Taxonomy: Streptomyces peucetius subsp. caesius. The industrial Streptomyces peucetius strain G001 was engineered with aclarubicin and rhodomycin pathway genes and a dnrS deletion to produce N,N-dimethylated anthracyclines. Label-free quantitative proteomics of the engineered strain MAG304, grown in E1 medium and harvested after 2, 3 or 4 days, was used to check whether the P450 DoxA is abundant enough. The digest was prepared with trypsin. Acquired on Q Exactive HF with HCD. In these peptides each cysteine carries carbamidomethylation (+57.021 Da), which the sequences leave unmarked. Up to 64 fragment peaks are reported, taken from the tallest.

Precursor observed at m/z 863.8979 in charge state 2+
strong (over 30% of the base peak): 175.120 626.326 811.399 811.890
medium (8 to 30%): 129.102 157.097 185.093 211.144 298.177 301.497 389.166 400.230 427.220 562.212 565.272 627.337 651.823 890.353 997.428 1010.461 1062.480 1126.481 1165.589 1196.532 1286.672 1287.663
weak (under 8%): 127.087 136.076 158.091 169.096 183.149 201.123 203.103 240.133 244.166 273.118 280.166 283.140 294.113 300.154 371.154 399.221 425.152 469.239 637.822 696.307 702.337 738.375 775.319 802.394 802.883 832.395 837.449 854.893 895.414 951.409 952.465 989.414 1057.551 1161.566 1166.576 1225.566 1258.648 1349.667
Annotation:
294.113,y3
425.152,y4
562.212,y5
775.319,y8
890.353,y9
989.414,y10
1126.481,y11
1225.566,y12
203.103,b2
389.166,b4
738.375,b7
837.449,b8
952.465,b9
1165.589,b12
651.823,b13++
1062.480,y11-CH4SO
185.093,b2-H2O
371.154,b4-H2O
854.893,parent-H2O++
Leading candidate: TTGEIVHVDGGVHMM[Oxidation]GA (0.85); or TTGEIVHVDGGVHM[Oxidation]MGA (0.10)
Localization is not certain.
Calculated monoisotopic mass: 1725.7814 Da; Intensity explained: 21%; Bonds covered: 10 of 16; Protein's organism: Streptomyces peucetius; Precursor neutral mass: 1725.781 Da